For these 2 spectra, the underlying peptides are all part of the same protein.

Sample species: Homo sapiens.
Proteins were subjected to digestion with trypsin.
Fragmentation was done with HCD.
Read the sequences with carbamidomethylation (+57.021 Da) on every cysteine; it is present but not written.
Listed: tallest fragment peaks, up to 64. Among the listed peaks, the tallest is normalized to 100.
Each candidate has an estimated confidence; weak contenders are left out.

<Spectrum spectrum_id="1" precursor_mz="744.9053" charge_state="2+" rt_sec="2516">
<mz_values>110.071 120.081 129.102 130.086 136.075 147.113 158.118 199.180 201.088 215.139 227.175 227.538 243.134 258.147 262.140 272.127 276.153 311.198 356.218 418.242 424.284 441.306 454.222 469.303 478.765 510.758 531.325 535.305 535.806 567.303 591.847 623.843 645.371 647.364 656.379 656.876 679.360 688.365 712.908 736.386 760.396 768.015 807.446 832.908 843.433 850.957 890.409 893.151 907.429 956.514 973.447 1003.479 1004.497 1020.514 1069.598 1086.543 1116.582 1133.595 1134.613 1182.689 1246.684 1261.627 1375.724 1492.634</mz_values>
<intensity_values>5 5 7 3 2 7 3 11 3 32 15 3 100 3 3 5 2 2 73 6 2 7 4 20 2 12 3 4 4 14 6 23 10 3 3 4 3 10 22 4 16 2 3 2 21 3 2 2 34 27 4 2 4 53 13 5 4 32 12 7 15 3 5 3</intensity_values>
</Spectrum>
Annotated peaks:
* 147.11 = y1 +K
* 262.14 = y2 +D
* 418.24 = y3 +R
* 531.33 = y4 +L
* 645.37 = y5 +N
* 760.40 = y6 +D
* 907.43 = y7 +M(ox)
* 454.22 = y7++
* 1020.51 = y8 +L
* 510.76 = y8++
* 1133.60 = y9 +L
* 567.30 = y9++
* 1246.68 = y10 +L
* 623.84 = y10++
* 1375.72 = y11 +E
* 688.37 = y11++
* 243.13 = b2 +LE
* 356.22 = b3 +L
* 469.30 = b4 +L
* 129.10 = y1-H2O
* 130.09 = y1-NH3
* 843.43 = y7-CH4SO
* 890.41 = y7-NH3
* 956.51 = y8-CH4SO
* 1003.48 = y8-NH3
* 478.77 = y8-CH4SO++
* 1069.60 = y9-CH4SO
* 1116.58 = y9-NH3
* 535.31 = y9-CH4SO++
* 1182.69 = y10-CH4SO
* 591.85 = y10-CH4SO++
* 679.36 = y11-H2O++
* 215.14 = a2
* 441.31 = a4
* 712.91 = precursor-CH4SO++
* 199.18 = LL-CO internal
* 227.18 = LL internal
* 535.81 = y9-CH4SO++ M+1
Leading candidate: LELLLM(ox)DNLRDK
Confidence: 99%
Lower-ranked matches: none

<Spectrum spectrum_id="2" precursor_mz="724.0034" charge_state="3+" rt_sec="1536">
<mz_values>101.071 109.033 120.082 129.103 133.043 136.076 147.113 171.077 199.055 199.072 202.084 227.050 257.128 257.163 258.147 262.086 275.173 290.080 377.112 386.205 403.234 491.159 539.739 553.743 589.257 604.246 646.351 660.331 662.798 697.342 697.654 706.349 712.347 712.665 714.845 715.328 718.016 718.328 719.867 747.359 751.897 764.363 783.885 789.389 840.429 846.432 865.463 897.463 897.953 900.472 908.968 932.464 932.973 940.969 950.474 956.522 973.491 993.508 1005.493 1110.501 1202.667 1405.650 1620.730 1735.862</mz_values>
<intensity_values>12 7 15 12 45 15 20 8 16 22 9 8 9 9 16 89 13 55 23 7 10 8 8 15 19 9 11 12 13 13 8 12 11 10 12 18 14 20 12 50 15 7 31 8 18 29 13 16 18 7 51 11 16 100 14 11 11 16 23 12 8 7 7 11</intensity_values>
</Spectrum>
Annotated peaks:
* 147.11 = y1 +K
* 275.17 = y2 +Q
* 403.23 = y3 +Q
* 660.33 = y5 +EQ
* 747.36 = y6 +S
* 846.43 = y7 +V
* 993.51 = y8 +F
* 646.35 = y11++ +RAA
* 719.87 = y12++ +M(ox)
* 783.89 = y13++ +Q
* 840.43 = y14++ +L
* 897.46 = y15++ +N
* 940.97 = y16++ +S
* 1005.49 = y17++ +E
* 290.08 = b2 +CE
* 377.11 = b3 +S
* 491.16 = b4 +N
* 604.25 = b5 +L
* 553.74 = b9++
* 589.26 = b10++ +A
* 662.80 = b11++ +F
* 129.10 = y1-H2O
* 257.16 = y2-H2O
* 258.15 = y2-NH3
* 386.21 = y3-NH3
* 751.90 = y13-CH4SO++
* 908.97 = y16-CH4SO++
* 932.46 = y16-NH3++
* 973.49 = y17-CH4SO++
* 1405.65 = b12-H2O
* 133.04 = a1
* 262.09 = a2
* 718.33 = precursor-NH3+++
* 202.08 = SN internal
* 101.07 = imm(Q)
* 120.08 = imm(F)
* 932.97 = y16-NH3++ M+1
Leading candidate: CESNLQM(ox)RAAFVSEQQQK
Confidence: 99%
Lower-ranked matches: none

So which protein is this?
Integrin alpha-3 (ITGA3, P26006).

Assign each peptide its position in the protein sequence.
LELLLMDNLRDK (553-564), CESNLQMRAAFVSEQQQK (621-638).

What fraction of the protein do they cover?
The peptides cover 30 of the 1051 residues, i.e. 3%.